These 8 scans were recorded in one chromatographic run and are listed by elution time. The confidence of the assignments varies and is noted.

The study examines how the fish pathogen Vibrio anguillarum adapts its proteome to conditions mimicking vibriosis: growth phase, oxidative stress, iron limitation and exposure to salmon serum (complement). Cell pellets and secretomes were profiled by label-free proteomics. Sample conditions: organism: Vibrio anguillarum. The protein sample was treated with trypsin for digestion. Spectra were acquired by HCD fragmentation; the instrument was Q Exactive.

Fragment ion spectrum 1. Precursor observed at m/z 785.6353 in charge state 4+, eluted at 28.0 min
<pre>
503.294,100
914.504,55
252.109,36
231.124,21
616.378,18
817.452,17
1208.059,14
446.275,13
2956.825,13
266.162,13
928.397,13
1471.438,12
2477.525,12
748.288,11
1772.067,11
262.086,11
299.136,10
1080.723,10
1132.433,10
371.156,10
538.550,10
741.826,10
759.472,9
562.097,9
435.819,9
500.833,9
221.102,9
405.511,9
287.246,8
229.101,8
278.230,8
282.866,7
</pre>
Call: KHNHGFMWNEHLGYVLTC(cam)PSNLGTGLR isolated at M+1 - 50% / anything else - 50%
Peak assignments: 252.109 (internal HN), 262.086 (internal TC(cam)), 266.162 (b2), 299.136 (internal PSN), 446.275 (y4), 503.294 (y5), 616.378 (y6), 817.452 (y8), 914.504 (y9)

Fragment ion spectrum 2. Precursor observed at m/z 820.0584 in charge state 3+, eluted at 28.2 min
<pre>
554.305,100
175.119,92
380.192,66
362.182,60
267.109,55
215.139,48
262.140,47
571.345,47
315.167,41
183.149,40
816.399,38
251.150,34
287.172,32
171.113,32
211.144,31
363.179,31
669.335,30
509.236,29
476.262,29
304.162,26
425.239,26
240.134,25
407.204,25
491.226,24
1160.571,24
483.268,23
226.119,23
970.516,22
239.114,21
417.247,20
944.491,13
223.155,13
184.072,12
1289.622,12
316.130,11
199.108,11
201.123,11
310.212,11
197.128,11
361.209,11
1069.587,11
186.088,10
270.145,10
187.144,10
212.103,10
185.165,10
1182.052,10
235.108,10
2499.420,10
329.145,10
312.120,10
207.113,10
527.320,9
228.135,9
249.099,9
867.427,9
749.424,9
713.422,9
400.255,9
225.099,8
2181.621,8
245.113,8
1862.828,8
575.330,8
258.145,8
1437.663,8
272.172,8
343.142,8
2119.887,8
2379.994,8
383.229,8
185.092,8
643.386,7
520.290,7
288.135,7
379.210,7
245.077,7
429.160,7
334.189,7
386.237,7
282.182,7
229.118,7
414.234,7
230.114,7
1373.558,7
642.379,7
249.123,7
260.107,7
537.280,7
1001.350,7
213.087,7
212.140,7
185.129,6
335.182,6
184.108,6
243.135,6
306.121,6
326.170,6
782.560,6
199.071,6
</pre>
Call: ELHEWMQTLESEKFDHIER isolated at M+1 - 99%
Molecular formula: C108H161N29O35S
Intensity explained: 35%
Backbone bonds with an ion: 13 of 18
Peak assignments: 175.119 (y1), 215.139 (a2), 243.135 (b2), 304.162 (y2), 326.170 (y5-H2O²⁺), 362.182 (b3-H2O), 380.192 (b3), 417.247 (y3), 491.226 (b4-H2O), 509.236 (b4), 537.280 (y8²⁺), 554.305 (y4), 669.335 (y5), 816.399 (y6), 944.491 (y7), 1160.571 (y9), 1289.622 (y10)

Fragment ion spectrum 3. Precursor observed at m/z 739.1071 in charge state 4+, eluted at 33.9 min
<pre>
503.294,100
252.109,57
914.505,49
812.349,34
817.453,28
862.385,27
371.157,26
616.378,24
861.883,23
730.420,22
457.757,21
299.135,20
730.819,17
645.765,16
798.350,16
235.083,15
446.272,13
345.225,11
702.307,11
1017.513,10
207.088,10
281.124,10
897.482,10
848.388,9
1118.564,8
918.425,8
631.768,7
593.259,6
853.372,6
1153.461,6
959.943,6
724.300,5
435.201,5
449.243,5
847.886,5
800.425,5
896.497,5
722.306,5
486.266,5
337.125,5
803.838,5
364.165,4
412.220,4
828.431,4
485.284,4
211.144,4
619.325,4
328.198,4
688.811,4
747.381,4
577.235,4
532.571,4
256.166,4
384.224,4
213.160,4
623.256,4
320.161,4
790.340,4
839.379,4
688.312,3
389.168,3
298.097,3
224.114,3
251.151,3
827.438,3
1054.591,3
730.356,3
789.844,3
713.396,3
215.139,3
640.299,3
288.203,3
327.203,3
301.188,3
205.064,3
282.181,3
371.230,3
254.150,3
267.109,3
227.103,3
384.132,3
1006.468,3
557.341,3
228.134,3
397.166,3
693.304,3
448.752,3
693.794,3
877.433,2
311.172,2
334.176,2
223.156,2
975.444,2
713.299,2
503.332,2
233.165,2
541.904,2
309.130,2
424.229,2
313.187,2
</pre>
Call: GWEFMWNEHLGYILTC(cam)PSNLGTGLR isolated at M+2 - 85% / anything else - 15%
Molecular formula: C134H195N35O37S2
Intensity explained: 41%
Backbone bonds with an ion: 8 of 24
Peak assignments: 281.124 (internal PSN-H2O), 288.203 (y2), 299.135 (internal PSN), 328.198 (y3-NH3), 334.176 (internal LGY), 345.225 (y3), 412.220 (internal PSNL), 446.272 (y4), 448.752 (y9-H2O²⁺), 449.243 (y9-NH3²⁺), 457.757 (y9²⁺), 485.284 (y5-H2O), 486.266 (y5-NH3), 503.294 (y5), 616.378 (y6), 713.396 (y7-NH3), 730.420 (y7), 800.425 (y8-NH3), 817.453 (y8), 896.497 (y9-H2O), 897.482 (y9-NH3), 914.505 (y9)

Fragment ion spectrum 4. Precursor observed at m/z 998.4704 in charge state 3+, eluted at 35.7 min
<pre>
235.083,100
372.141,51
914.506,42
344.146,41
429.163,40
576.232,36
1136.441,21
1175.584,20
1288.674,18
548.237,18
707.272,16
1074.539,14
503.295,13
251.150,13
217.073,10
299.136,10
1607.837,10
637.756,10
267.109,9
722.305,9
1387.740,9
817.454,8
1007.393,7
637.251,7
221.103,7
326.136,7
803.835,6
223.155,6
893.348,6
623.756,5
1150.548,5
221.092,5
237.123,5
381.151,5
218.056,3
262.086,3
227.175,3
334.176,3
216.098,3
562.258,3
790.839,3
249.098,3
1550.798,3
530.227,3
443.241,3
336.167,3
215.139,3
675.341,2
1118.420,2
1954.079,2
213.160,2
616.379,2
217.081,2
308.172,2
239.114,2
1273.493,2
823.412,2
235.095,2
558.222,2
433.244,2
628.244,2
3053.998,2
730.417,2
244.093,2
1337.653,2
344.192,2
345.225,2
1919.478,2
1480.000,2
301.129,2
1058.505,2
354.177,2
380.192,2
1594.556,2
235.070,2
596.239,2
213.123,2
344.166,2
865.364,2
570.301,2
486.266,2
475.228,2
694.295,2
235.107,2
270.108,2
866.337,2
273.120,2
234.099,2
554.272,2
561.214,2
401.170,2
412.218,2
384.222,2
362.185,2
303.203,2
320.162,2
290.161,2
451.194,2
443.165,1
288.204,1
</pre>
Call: HN(-nh3)HGFMWNEHLGYVLTC(cam)PSNLGTGLR - 75% / anything else - 25%
Peak assignments: 213.160 (internal VL), 215.139 (internal LT), 216.098 (internal GTG), 217.073 (b2-H2O), 218.056 (b2-NH3), 221.092 (internal GY), 223.155 (internal HL-CO), 235.083 (b2), 239.114 (internal EH-CO), 244.093 (internal NE), 249.098 (internal EH-H2O), 251.150 (internal HL), 262.086 (internal TC(cam)), 267.109 (internal EH), 288.204 (y2), 299.136 (internal PSN), 301.129 (internal WN), 308.172 (internal HLG), 320.162 (internal GYV), 334.176 (internal LGY), 344.146 (a3), 345.225 (y3), 362.185 (internal EHL-H2O), 372.141 (b3), 380.192 (internal EHL), 381.151 (internal NEH), 401.170 (a4), 412.218 (internal PSNL), 429.163 (b4), 433.244 (internal LGYV), 486.266 (y5-NH3), 503.295 (y5), 548.237 (a5), 558.222 (b5-H2O), 561.214 (internal MWNE), 576.232 (b5), 616.379 (y6), 628.244 (b10-H2O²⁺), 637.251 (b10²⁺), 637.756 (b10²⁺ isotope), 707.272 (b6), 722.305 (b12²⁺), 730.417 (y7), 803.835 (b13²⁺), 817.454 (y8), 893.348 (b7), 914.506 (y9), 1007.393 (b8), 1074.539 (y10), 1118.420 (b9-H2O), 1136.441 (b9), 1175.584 (y11), 1273.493 (b10), 1288.674 (y12), 1387.740 (y13), 1550.798 (y14)

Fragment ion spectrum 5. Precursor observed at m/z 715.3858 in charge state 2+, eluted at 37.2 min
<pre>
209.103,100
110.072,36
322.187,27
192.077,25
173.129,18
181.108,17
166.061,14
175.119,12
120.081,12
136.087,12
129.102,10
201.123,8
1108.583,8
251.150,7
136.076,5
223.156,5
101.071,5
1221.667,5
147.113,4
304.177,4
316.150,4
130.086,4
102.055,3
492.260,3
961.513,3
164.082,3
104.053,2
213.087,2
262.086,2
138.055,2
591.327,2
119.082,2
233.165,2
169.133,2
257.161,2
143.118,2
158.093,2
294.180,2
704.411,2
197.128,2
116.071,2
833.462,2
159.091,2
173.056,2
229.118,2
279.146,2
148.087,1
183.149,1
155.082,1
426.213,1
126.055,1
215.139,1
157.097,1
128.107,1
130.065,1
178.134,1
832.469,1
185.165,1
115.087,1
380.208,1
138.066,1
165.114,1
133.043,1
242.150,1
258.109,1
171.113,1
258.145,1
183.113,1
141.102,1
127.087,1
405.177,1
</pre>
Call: AHLFQ(deam)QLVSMVR - 65% / AHLFQQ(deam)LVSMVR - 30%
The peaks do not settle the modification site.
Peak assignments under the best match: 101.071 (immonium Q), 104.053 (immonium M), 110.072 (immonium H), 120.081 (immonium F), 158.093 (y1-NH3), 175.119 (y1), 181.108 (a2), 209.103 (b2), 223.156 (internal HL-CO), 242.150 (internal QL), 251.150 (internal HL), 257.161 (y2-NH3), 258.109 (internal Q(deam)Q), 304.177 (b3-H2O), 322.187 (b3), 405.177 (internal FQ(deam)Q), 492.260 (y4), 591.327 (y5), 704.411 (y6), 832.469 (y7), 961.513 (y8), 1108.583 (y9), 1221.667 (y10)

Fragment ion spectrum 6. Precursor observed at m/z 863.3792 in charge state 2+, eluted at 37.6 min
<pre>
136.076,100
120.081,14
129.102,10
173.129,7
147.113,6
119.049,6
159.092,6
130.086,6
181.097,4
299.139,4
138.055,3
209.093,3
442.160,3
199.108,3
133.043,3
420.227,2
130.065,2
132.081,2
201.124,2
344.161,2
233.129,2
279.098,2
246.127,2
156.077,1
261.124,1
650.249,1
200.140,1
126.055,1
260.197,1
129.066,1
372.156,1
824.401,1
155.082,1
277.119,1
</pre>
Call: EPYYDYAGAFQ(deam)C(cam)LK - 70% / anything else - 30%
Peak assignments: 120.081 (immonium F), 129.066 (internal AG), 129.102 (y1-H2O), 130.086 (y1-NH3), 133.043 (immonium C(cam)), 136.076 (immonium Y), 147.113 (y1), 199.108 (a2), 209.093 (b2-H2O), 233.129 (internal PY-CO), 260.197 (y2), 261.124 (internal PY), 277.119 (internal FQ(deam)), 279.098 (internal YD), 372.156 (b3-H2O), 420.227 (y3), 442.160 (internal YYD), 650.249 (b5-H2O), 824.401 (y7)

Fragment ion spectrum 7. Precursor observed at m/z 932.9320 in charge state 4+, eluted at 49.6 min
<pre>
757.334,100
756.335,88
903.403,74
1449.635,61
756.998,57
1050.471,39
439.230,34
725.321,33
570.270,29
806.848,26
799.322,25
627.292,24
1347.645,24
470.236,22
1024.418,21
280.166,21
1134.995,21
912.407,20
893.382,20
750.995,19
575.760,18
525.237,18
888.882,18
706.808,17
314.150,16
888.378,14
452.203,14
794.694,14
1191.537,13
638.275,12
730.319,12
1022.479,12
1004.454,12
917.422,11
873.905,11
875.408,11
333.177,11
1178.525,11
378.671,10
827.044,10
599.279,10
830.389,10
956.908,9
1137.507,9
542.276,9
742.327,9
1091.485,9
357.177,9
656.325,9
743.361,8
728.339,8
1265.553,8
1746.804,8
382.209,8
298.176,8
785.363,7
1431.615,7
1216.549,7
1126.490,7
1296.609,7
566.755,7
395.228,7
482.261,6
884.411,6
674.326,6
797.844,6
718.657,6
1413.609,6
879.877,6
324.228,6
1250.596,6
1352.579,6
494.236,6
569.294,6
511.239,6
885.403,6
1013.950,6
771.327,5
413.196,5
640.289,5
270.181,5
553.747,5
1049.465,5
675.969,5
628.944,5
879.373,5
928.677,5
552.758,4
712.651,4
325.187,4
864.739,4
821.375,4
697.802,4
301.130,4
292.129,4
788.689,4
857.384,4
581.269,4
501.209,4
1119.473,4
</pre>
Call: C(pyrocam)LRPC(cam)EIHTFDAEYHLQDLPLIMYMEHGEK - 70% / anything else - 30%
Peak assignments: 324.228 (internal LPL), 333.177 (y3), 357.177 (internal LQD), 413.196 (b3), 470.236 (y4), 494.236 (internal HLQD), 501.209 (internal HTFD), 525.237 (b8²⁺), 542.276 (internal YHLQ), 566.755 (b9-H2O²⁺), 575.760 (b9²⁺), 581.269 (y5-H2O), 599.279 (y5), 638.275 (b15³⁺), 640.289 (b10-H2O²⁺), 674.326 (y11²⁺), 675.969 (b16³⁺), 697.802 (b11-H2O²⁺), 706.808 (b11²⁺), 718.657 (b17³⁺), 730.319 (y6), 742.327 (b12²⁺), 756.998 (b18³⁺), 757.334 (b18³⁺ isotope), 771.327 (a6), 794.694 (b19³⁺), 797.844 (b13-H2O²⁺), 799.322 (b6), 806.848 (b13²⁺), 827.044 (b20³⁺), 864.739 (b21³⁺), 879.373 (b14-H2O²⁺), 879.877 (b14-H2O²⁺ isotope), 884.411 (a7), 888.378 (b14²⁺), 888.882 (b14²⁺ isotope), 893.382 (y7), 912.407 (b7), 928.677 (p-NH3⁴⁺), 956.908 (b15²⁺), 1004.454 (b16-H2O²⁺), 1024.418 (y8), 1049.465 (b8), 1126.490 (b18-NH3²⁺), 1134.995 (b18²⁺), 1137.507 (y9), 1191.537 (b19²⁺), 1250.596 (y10), 1296.609 (b21²⁺), 1347.645 (y11)

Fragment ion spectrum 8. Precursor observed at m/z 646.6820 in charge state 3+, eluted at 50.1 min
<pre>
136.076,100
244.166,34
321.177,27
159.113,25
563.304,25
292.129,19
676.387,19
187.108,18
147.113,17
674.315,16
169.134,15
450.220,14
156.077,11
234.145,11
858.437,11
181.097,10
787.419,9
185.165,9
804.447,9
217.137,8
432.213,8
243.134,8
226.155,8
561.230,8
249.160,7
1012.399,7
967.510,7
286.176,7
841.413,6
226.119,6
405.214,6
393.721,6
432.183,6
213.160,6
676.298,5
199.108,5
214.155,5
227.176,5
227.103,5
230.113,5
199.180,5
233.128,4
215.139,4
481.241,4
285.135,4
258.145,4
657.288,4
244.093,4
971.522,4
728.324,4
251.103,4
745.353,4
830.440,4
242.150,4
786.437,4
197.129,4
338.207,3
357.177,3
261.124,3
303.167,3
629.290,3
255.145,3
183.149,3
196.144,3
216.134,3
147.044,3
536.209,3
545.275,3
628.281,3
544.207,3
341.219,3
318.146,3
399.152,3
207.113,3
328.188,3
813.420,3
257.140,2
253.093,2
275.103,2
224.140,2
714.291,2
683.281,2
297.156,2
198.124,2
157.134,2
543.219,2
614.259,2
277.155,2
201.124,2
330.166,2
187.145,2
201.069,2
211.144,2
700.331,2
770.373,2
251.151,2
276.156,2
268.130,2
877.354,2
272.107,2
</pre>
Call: LPYGNQ(deam)LALYQILESSK - 90% / LPYGN(deam)QLALYQILESSK - 10%
The peaks do not settle the modification site.
Molecular formula: C89H140N20O28
Precursor mass error: +4.9 ppm
Intensity explained: 58%
Backbone bonds with an ion: 12 of 16
Peak assignments under the best match: 136.076 (immonium Y), 147.113 (y1), 183.149 (a2), 199.180 (internal IL-CO), 211.144 (b2), 214.155 (internal QI-CO), 215.139 (internal Q(deam)L-CO), 216.134 (y2-H2O), 227.176 (internal IL), 233.128 (internal PY-CO), 234.145 (y2), 242.150 (internal QI), 243.134 (internal Q(deam)L), 244.093 (internal NQ(deam)), 249.160 (internal LY-CO), 261.124 (internal PY), 277.155 (internal LY), 292.129 (internal YQ), 303.167 (y3-H2O), 318.146 (internal PYG), 321.177 (y3), 330.166 (internal LES), 357.177 (internal NQ(deam)L), 393.721 (y7-H2O²⁺), 405.214 (internal LYQ), 432.213 (y4-H2O), 450.220 (y4), 545.275 (b5), 561.230 (internal PYGNQ(deam)), 563.304 (y5), 657.288 (b6-NH3), 674.315 (b6), 676.387 (y6), 770.373 (b7-NH3), 786.437 (y7-H2O), 787.419 (y7-NH3), 804.447 (y7), 830.440 (a8), 841.413 (b8-NH3), 858.437 (b8), 967.510 (y8), 971.522 (b9)